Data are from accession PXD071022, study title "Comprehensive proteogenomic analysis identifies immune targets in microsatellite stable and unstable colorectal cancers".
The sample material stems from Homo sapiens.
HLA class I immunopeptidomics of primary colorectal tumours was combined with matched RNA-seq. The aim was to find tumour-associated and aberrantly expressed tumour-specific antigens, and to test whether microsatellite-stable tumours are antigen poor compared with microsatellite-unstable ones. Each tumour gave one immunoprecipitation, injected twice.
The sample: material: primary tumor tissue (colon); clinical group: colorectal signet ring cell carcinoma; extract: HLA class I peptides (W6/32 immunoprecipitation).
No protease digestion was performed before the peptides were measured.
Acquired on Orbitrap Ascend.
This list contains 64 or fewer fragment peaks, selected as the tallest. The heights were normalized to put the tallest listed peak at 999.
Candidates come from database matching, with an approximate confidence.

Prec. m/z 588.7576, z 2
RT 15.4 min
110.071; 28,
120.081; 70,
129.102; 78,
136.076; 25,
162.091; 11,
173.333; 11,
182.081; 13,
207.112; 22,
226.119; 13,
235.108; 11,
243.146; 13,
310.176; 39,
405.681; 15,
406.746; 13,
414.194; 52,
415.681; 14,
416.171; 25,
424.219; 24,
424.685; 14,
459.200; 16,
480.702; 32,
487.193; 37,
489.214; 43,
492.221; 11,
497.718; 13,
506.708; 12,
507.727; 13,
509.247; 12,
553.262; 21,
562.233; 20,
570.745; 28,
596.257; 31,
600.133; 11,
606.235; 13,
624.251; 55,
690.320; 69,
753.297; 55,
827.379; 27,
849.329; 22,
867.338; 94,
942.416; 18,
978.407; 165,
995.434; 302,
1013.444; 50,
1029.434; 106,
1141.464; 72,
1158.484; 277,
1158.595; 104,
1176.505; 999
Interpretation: FSDHHENKY, confident
Modified residues: none | Calculated monoisotopic mass: 1175.4996 Da | Precursor error: +0.9 ppm | Bond coverage: 8 of 8 | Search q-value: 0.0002 | Measured neutral mass: 1175.501 Da | Residues whose order the peaks leave open: none
Fragment annotation:
- 110.071: imm(H)
- 120.081: imm(F)
- 136.076: imm(Y)
- 182.081: y1
- 207.112: a2
- 235.108: b2
- 243.146: int(NK)
- 310.176: y2
- 405.681: y6-NH3²⁺
- 414.194: y6²⁺
- 424.219: y3
- 459.200: a4
- 487.193: b4
- 489.214: b8-H2O²⁺
- 506.708: y8-NH3²⁺
- 509.247: int(HENK)
- 553.262: y4
- 596.257: a5
- 624.251: b5
- 690.320: y5
- 753.297: b6
- 827.379: y6
- 849.329: b7-H2O
- 867.338: b7
- 978.407: b8-NH3
- 995.434: b8
- 1029.434: y8
- 1176.505: parent